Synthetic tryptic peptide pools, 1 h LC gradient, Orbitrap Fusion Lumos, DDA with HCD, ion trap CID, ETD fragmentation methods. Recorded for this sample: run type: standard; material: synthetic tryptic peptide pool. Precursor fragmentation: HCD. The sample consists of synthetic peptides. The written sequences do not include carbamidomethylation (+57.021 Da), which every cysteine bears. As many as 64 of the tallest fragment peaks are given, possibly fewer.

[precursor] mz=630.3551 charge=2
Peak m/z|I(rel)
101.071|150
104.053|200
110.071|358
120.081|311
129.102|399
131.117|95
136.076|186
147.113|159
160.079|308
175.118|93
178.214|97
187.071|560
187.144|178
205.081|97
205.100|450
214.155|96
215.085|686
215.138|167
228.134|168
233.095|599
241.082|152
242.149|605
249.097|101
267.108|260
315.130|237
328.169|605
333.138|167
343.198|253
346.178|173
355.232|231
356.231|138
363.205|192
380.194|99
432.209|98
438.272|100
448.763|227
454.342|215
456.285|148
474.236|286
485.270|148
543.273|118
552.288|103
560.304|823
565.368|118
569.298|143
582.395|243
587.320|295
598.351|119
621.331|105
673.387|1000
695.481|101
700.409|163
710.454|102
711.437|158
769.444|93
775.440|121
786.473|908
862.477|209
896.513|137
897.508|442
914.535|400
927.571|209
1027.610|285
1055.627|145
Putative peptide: MTLQLIKVQEG (high, 99%)
Modifications: none
Monoisotopic mass: 1258.6955 Da
Precursor error: +0.1 ppm
Explained intensity: 73%
Bond coverage: 8 of 10
Measured neutral mass: 1258.696 Da
Order not fixed by the main ion series: M1-T2, E10-G11
Assignments:
| m/z | ion |
|---|---|
| 101.071 | Imm-Q |
| 104.053 | Imm-M |
| 187.071 | y(2)-H2O+ |
| 187.144 | internal TL-CO |
| 205.081 | y(2)+ |
| 205.100 | a(2)+ |
| 214.155 | internal LQ-CO |
| 215.085 | b(2)-H2O+ |
| 215.138 | internal TL |
| 228.134 | internal VQ |
| 233.095 | b(2)+ |
| 242.149 | internal LQ |
| 315.130 | y(3)-H2O+ |
| 328.169 | b(3)-H2O+ |
| 333.138 | y(3)+ |
| 343.198 | internal TLQ |
| 346.178 | b(3)+ |
| 355.232 | internal LQL |
| 356.231 | internal KVQ |
| 432.209 | y(4)+ |
| 448.763 | y(8)-H2O++ |
| 454.342 | internal LIKV |
| 456.285 | internal TLQL |
| 474.236 | b(4)+ |
| 485.270 | internal KVQE |
| 543.273 | y(5)-NH3+ |
| 560.304 | y(5)+ |
| 587.320 | b(5)+ |
| 673.387 | y(6)+ |
| 700.409 | b(6)+ |
| 769.444 | y(7)-NH3+ |
| 786.473 | y(7)+ |
| 896.513 | y(8)-H2O+ |
| 897.508 | y(8)-NH3+ |
| 914.535 | y(8)+ |
| 927.571 | b(8)+ |
| 1027.610 | y(9)+ |
| 1055.627 | b(9)+ |